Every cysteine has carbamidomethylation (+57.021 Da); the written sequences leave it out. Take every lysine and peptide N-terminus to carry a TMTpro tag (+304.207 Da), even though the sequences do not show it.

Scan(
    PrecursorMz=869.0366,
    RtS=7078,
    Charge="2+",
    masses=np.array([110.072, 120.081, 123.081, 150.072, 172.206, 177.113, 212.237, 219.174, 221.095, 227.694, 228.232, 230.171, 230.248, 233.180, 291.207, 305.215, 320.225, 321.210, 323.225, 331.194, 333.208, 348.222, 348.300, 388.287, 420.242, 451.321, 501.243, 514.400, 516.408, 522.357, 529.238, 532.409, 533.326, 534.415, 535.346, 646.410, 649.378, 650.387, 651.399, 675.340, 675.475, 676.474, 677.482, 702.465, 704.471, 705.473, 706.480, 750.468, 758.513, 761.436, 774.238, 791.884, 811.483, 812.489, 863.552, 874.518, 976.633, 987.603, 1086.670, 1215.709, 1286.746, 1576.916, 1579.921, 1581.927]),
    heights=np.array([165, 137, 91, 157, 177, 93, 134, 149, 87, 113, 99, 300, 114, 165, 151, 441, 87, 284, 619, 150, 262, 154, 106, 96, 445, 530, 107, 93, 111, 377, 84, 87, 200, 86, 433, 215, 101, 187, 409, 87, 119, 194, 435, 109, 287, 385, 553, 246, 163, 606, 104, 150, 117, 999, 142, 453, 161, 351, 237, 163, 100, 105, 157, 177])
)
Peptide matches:
1. DLLDLLVEAK - confident
Modified residues: only the fixed ones
Theoretical neutral mass: 1736.0581 Da
Mass error: +0.3 ppm
Share of listed intensity explained: 35%
Bond coverage: 9 of 9
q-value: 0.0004
Observed mass: 1736.059 Da
Residues the ladder does not order: none
Marked peaks: {"y1": 451.321, "y2": 522.357, "y3": 651.399, "y4": 750.468, "y5": 863.552, "y6": 976.633, "b1": 420.242, "b2": 533.326, "b3": 646.410, "b4": 761.436, "b5": 874.518, "b6": 987.603, "b7": 1086.670, "b8": 1215.709, "b9": 1286.746, "whole tag": 305.215}

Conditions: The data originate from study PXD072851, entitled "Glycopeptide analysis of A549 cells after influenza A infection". Conditions of this sample: organism: Homo sapiens; influenza A virus; strain: A549; material: cells; fraction: F14. Proteolysis: trypsin. The technique used to fragment the peptides was HCD.